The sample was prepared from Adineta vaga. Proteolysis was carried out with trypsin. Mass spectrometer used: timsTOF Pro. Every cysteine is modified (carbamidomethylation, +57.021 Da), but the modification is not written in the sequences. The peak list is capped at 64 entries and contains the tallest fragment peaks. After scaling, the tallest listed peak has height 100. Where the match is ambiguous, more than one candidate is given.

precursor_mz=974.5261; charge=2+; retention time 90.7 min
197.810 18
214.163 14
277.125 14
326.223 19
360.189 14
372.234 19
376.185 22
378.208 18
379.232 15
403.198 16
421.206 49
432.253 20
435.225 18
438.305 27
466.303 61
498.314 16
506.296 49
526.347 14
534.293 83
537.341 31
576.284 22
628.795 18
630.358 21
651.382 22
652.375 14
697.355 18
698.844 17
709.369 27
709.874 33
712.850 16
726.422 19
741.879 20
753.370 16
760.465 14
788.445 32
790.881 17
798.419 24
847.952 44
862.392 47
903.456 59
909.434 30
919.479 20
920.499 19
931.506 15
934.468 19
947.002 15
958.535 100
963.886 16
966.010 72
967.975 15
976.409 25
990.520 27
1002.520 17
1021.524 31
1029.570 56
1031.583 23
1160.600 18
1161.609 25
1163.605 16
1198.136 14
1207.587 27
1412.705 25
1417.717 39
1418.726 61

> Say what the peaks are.
630.358 y5 | 958.535 y9 | 1029.570 y10 | 1160.600 y11 | 741.879 y14++ | 798.419 y15++ | 847.952 y16++ | 466.303 b5 | 537.341 b6 | 651.382 b7 | 788.445 b8 | 919.479 b9 | 990.520 b10 | 726.422 y6-NH3 | 697.355 y13-H2O++ | 438.305 a5 | 966.010 parent-NH3++ | 1161.609 y11 isotope

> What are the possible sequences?
GPVVIANHMAGSAINELVR
Posterior probability: 0.99
Alternative assignments: none close

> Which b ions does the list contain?
b5, b6, b7, b8, b9 and b10.

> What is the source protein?
H(+)-transporting two-sector ATPase (EDS130_LOCUS19139, A0A814Z1M9, Adineta ricciae), residues 27 to 45 (shared; other genes: 6).

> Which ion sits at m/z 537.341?
For m/z 537.341, the assignment is b6: the first 6 residues (GPVVIA), charge 1+.